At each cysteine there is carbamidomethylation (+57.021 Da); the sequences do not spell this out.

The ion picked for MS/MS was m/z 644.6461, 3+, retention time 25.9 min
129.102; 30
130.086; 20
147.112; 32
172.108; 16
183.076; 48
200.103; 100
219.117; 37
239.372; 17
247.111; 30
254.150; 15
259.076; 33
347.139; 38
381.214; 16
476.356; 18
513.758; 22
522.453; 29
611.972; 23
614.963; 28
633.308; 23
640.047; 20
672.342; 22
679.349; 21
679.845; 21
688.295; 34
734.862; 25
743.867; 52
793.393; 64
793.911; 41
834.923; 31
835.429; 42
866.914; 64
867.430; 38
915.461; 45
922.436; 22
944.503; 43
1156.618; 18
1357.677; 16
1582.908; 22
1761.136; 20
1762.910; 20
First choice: AQM(+15.99)VESNLQDKYQSFK (confidence 99%)
PTMs: oxidation on M3; Calculated monoisotopic mass: 1930.9095 Da; Bond coverage: 9 of 15; Protein's organism: Homo sapiens; Precursor neutral mass: 1930.916 Da
Interpreted peaks:
* 129.102 = y1-H2O
* 130.086 = y1-NH3
* 147.112 = y1
* 172.108 = a2
* 183.076 = b2-NH3
* 200.103 = b2
* 219.117 = internal-M(+15.99)V-CO
* 247.111 = internal-M(+15.99)V
* 347.139 = b3
* 381.214 = y3
* 513.758 = y8-NH3^2
* 672.342 = y5
* 679.349 = y11^2
* 679.845 = y11^2 isotope
* 734.862 = y12-H2O^2
* 743.867 = y12^2
* 793.393 = y13^2
* 834.923 = y14-CH4SO^2
* 835.429 = y14-CH4SO^2 isotope
* 866.914 = y14^2
* 915.461 = y7
* 922.436 = y15-NH3^2
* 1156.618 = y9
* 1357.677 = y11

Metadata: The sample was sourced from Homo sapiens. Proteolysis was carried out with trypsin. Fragmentation was done with HCD.